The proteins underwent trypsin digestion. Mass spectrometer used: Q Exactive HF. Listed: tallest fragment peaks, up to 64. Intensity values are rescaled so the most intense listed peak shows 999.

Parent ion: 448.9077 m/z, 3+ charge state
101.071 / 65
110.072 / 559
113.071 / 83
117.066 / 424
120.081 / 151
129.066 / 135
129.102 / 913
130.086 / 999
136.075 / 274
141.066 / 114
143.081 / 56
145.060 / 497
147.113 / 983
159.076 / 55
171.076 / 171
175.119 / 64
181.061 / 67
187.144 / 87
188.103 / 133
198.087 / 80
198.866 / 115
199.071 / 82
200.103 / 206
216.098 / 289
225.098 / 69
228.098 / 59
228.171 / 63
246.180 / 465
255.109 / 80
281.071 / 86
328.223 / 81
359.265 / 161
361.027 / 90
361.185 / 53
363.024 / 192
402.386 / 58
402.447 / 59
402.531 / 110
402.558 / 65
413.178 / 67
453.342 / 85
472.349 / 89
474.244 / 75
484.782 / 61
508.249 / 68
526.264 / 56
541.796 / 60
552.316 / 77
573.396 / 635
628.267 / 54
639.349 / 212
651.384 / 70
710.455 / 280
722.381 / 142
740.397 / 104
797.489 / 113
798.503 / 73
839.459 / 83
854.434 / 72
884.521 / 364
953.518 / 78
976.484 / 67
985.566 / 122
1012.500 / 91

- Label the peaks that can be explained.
  147.113 = y(1), 246.180 = y(2), 359.265 = y(3), 472.349 = y(4), 573.396 = y(5), 710.455 = y(6), 797.489 = y(7), 884.521 = y(8), 985.566 = y(9), 145.060 = b(2), 129.102 = y(1)-18, 130.086 = y(1)-17, 228.171 = y(2)-18, 541.796 = y(10)-17(2+), 228.098 = b(3)-18, 117.066 = a(2), 141.066 = internal-GT-18, 159.076 = internal-GT, 188.103 = internal-TN-28, 198.087 = internal-TN-18, 216.098 = internal-TN, 225.098 = internal-SH, 328.223 = internal-TLL, 413.178 = internal-TSSH, 110.072 = imm H

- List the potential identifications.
  1. SGTNTSSHTLLVK, 99%